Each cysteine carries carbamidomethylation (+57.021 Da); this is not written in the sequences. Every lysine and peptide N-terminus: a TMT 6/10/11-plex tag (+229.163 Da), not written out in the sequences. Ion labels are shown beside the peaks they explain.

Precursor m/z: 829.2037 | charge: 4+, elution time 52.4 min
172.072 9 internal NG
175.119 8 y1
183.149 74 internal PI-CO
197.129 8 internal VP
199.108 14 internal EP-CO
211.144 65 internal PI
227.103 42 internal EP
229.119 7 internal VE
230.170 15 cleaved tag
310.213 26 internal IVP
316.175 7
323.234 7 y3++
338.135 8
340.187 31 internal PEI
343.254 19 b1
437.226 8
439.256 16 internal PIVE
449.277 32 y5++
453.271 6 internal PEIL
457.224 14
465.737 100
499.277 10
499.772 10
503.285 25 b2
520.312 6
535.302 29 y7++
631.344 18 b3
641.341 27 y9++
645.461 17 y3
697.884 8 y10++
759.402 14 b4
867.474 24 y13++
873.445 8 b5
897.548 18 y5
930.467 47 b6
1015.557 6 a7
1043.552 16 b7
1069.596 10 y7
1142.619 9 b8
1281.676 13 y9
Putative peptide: ICQQNGIVPIVEPEILPDGDHDLKR 99%
Mods: only the fixed ones
Error: -1.5 ppm
Matched intensity: 80%
Cleavages seen: 15 of 24
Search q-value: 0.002

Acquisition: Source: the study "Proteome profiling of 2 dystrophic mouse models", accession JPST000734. The sample was taken from Mus musculus. Recorded for this sample: strain: C57BL/6 background; material: tibialis anterior muscle; health: mixed: healthy and Duchenne muscular dystrophy models; time: 16 weeks of age; multiplexed genotypes: wild type, mdx, mdx52 (3 mice each); fraction: IEF fraction 47. Enzyme used for proteolysis: trypsin. For these measurements the instrument was Q Exactive and fragmentation was done by HCD.